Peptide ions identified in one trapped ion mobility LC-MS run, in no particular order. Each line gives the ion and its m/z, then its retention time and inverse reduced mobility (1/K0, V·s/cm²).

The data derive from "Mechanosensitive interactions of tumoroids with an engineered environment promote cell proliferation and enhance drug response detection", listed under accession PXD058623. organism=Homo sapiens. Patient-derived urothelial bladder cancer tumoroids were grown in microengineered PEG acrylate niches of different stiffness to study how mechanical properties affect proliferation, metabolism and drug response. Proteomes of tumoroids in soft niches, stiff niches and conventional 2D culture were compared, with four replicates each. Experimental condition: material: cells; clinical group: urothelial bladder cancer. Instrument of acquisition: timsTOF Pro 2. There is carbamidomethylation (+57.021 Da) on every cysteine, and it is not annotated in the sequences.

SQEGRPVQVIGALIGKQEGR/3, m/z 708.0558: 30.0 min, 1/K0 0.947
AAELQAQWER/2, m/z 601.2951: 19.6 min, 1/K0 0.853
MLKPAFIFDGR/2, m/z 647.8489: 31.6 min, 1/K0 0.927
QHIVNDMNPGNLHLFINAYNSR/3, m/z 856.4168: 32.6 min, 1/K0 0.941
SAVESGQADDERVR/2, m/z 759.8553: 7.3 min, 1/K0 0.975
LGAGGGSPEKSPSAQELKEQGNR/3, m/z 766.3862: 10.0 min, 1/K0 0.987
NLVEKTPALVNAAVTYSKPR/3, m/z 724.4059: 28.7 min, 1/K0 0.996
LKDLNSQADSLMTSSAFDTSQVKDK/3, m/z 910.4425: 27.2 min, 1/K0 1.115
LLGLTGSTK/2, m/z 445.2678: 21.8 min, 1/K0 0.774
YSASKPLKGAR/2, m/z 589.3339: 6.0 min, 1/K0 0.872
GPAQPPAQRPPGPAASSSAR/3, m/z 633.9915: 9.1 min, 1/K0 0.843
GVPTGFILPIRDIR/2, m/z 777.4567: 35.8 min, 1/K0 1.065
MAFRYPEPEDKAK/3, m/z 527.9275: 16.0 min, 1/K0 0.766
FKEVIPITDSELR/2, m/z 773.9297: 28.3 min, 1/K0 1.073
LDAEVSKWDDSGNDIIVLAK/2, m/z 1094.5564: 33.2 min, 1/K0 1.199
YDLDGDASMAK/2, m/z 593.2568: 17.3 min, 1/K0 0.866
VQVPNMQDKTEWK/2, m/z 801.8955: 20.3 min, 1/K0 1.008
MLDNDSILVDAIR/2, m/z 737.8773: 36.0 min, 1/K0 0.974
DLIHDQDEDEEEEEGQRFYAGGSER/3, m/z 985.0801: 22.4 min, 1/K0 0.974
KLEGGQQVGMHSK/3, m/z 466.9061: 6.6 min, 1/K0 0.759
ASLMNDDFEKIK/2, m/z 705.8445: 23.6 min, 1/K0 0.982
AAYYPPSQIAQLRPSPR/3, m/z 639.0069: 25.9 min, 1/K0 0.878
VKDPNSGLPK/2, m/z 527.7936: 8.0 min, 1/K0 0.832
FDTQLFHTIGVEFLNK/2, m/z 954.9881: 40.7 min, 1/K0 1.137
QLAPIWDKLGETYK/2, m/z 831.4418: 32.6 min, 1/K0 1.051
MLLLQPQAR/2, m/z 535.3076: 27.2 min, 1/K0 0.836
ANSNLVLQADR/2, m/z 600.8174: 17.0 min, 1/K0 0.871
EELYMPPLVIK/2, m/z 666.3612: 37.3 min, 1/K0 0.926
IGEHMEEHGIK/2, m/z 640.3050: 8.6 min, 1/K0 0.914
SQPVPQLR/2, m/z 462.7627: 14.6 min, 1/K0 0.771
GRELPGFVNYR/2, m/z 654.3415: 22.5 min, 1/K0 0.917
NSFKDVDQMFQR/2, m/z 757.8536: 26.8 min, 1/K0 1.012
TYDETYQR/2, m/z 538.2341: 9.0 min, 1/K0 0.816
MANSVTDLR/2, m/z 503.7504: 15.2 min, 1/K0 0.814
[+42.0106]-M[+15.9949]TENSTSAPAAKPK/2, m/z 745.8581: 7.2 min, 1/K0 0.996
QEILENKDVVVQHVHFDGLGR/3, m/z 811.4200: 27.1 min, 1/K0 0.994
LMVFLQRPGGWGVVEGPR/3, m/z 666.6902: 35.6 min, 1/K0 0.867
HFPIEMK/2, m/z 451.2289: 18.7 min, 1/K0 0.819
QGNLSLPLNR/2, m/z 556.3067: 24.2 min, 1/K0 0.850
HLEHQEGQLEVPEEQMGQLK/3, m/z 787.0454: 21.6 min, 1/K0 0.896
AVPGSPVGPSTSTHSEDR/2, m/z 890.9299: 10.9 min, 1/K0 1.017
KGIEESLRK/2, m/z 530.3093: 7.8 min, 1/K0 0.820
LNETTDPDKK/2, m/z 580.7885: 5.5 min, 1/K0 0.852
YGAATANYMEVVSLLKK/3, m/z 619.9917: 36.2 min, 1/K0 0.824
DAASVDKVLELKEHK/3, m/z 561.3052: 18.6 min, 1/K0 0.796
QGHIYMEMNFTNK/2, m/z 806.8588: 24.2 min, 1/K0 1.004
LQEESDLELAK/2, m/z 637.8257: 19.7 min, 1/K0 0.948
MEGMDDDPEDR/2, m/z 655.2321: 12.5 min, 1/K0 0.896
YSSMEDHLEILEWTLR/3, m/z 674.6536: 39.8 min, 1/K0 0.833
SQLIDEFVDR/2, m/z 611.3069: 32.1 min, 1/K0 0.886
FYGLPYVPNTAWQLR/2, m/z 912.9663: 41.0 min, 1/K0 1.075
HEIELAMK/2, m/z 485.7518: 15.4 min, 1/K0 0.811
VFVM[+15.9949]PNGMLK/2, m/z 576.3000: 26.1 min, 1/K0 0.865
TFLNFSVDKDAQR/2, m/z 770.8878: 27.7 min, 1/K0 1.031
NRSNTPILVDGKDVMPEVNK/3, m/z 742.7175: 23.4 min, 1/K0 0.963
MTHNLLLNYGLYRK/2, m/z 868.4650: 27.0 min, 1/K0 1.096
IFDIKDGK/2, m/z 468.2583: 16.1 min, 1/K0 0.781
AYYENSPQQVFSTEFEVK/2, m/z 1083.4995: 34.3 min, 1/K0 1.199
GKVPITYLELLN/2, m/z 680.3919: 38.4 min, 1/K0 0.954
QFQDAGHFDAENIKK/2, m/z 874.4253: 15.0 min, 1/K0 1.058
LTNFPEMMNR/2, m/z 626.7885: 27.6 min, 1/K0 0.885